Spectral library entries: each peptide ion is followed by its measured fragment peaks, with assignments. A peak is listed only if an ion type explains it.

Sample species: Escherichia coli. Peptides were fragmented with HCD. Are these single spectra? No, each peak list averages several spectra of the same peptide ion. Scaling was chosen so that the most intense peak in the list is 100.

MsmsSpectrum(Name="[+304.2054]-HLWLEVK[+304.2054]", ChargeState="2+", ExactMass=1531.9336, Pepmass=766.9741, productMz=np.array([442.272, 451.318, 555.357, 414.277, 305.211, 110.072, 741.439, 550.389, 978.597, 983.565, 527.361, 792.517, 854.522, 1091.684, 713.443, 159.093, 1082.634, 1083.651, 492.286, 429.217]), y=np.array([100, 62, 45, 39, 39, 36, 21, 21, 20, 18, 16, 15, 14, 14, 10, 8, 8, 5, 5, 4]), annotation=["b1", "y1", "b2", "a1", "tag ion", "Imm-H", "b3", "y2", "y5", "b5", "a2", "y4", "b4", "y6", "a3", "Imm-W", "b6", "b6 isotope", "b5++", "internal WLE"])
Match probability: 0.99

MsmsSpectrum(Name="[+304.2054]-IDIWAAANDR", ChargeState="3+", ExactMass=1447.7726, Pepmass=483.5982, productMz=np.array([159.093, 533.324, 175.120, 617.305, 546.266, 646.408, 475.229, 418.296, 305.210, 803.386, 143.083, 158.094, 404.193, 273.121, 618.412, 387.163, 230.078, 458.202, 230.130, 390.299, 290.147, 301.116, 529.242, 186.088, 258.125]), y=np.array([100, 73, 33, 30, 27, 19, 15, 14, 10, 8, 7, 7, 5, 5, 5, 5, 3, 2, 2, 2, 2, 1, 1, 1, 1]), annotation=["Imm-W", "b2", "y1", "y6", "y5", "b3", "y4", "b1", "tag ion", "y7", "internal AA", "y1-NH3", "y3", "y2-NH3", "a3", "y3-NH3", "internal ND", "y4-NH3", "internal WA-CO", "a1", "y2", "internal AND", "y5-NH3", "internal AN", "internal WA"])
Match probability: 0.99